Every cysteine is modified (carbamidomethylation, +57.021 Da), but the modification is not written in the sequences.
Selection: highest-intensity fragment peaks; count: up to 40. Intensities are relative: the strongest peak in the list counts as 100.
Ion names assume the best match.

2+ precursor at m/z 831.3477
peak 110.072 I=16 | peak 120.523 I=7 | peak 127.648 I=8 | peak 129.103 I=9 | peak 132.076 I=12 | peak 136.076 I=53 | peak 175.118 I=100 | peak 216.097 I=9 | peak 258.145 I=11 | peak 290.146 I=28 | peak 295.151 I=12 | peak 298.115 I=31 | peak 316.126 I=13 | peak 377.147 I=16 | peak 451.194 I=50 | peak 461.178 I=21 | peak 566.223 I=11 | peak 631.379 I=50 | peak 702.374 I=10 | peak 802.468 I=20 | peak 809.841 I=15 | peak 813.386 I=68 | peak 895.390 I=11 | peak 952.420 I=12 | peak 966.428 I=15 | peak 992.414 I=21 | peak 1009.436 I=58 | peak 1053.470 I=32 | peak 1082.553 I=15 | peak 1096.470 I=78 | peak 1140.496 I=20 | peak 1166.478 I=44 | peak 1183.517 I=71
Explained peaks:
175.118 → y1 +R
290.146 → y2 +D
895.390 → y8
952.420 → y9 +G
1009.436 → y10 +G
1096.470 → y11 +S
1183.517 → y12 +S
316.126 → b5
566.223 → b7 +YS
992.414 → y10-NH3
1166.478 → y12-NH3
298.115 → b5-H2O
461.178 → b6-H2O
136.076 → immonium Y
Putative IDs:
- SGGGGYSSGGGGGYNR[Deamidated]DR (confidence 0.85)
Elemental formula: C65H96N24O28
Calculated monoisotopic mass: 1660.6826 Da
Error: -1.0 ppm
Share of listed intensity explained: 58%
Protein's organism: Danio rerio

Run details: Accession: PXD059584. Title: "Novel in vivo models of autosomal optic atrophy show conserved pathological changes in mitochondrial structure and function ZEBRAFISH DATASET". Origin (species): Danio rerio. Sample details: material: larval heads. Proteolysis was carried out with trypsin. Instrument | Q Exactive. Charge deconvolution was applied to those fragments whose charge was readable.